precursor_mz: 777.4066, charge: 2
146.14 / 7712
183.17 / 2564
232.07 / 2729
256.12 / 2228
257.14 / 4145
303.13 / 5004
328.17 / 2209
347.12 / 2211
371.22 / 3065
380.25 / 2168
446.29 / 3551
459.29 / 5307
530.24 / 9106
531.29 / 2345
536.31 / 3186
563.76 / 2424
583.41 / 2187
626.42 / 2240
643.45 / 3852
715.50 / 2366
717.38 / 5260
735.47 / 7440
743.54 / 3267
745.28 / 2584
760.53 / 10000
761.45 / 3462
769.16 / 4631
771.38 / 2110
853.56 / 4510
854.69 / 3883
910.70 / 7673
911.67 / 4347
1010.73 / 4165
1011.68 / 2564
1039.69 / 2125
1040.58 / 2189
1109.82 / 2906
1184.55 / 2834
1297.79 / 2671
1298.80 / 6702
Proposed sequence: [Carbamidomethyl]-AQNGSEGPLLAGVAGR, 65%
Peaks accounted for: 530.24 = y6, 910.70 = y10, 459.29 = y5, 303.13 = y3, 853.56 = y9, 911.67 = y10 13C, 257.14 = b2, 643.45 = y7, 371.22 = b3, 232.07 = y2, 1297.79 = y14, 563.76 = y12++, 531.29 = y6 13C, 626.42 = b6-H2O or y7-NH3, 583.41 = y13-H2O++, 1039.69 = y11

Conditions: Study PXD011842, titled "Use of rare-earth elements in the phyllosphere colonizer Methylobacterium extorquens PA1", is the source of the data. The sample material stems from Methylorubrum extorquens PA1. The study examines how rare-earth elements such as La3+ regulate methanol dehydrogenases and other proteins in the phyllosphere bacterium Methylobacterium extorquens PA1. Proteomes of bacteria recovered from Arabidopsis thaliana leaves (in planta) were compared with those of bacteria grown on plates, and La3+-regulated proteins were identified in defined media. Recorded for this sample: strain: PA1; material: bacterial cells. Protease used: trypsin. Fragment spectra were generated by HCD and measured on Orbitrap Fusion. Fragment tolerance: 0.5 m/z.